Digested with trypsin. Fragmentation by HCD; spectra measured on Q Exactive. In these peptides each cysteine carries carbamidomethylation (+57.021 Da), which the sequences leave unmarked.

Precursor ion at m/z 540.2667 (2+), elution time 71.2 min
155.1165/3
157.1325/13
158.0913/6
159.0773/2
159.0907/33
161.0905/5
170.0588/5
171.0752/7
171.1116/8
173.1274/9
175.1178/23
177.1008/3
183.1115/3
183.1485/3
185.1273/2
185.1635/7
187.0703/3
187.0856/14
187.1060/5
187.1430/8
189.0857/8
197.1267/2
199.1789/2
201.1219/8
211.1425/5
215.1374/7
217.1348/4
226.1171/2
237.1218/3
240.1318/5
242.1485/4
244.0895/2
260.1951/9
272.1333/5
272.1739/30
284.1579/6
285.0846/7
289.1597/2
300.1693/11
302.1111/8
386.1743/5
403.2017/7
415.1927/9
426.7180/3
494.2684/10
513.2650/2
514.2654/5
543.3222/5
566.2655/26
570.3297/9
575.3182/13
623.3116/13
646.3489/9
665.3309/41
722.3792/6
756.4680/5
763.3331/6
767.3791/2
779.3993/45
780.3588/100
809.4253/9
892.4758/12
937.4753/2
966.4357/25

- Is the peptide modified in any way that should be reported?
  Negative.

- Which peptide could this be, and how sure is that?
  1. IWDVYNNR, firm, 99%

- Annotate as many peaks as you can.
  780.3588  y6
665.3309  y5
159.0907  imm W
272.1739  a2
566.2655  y4
966.4357  y7
175.1178  y1
300.1693  b2
415.1927  b3
302.1111  int(WD)
403.2017  y3
763.3331  y6-NH3
158.0913  y1-NH3
272.1333  y2-NH3
514.2654  b4
386.1743  y3-NH3
289.1597  y2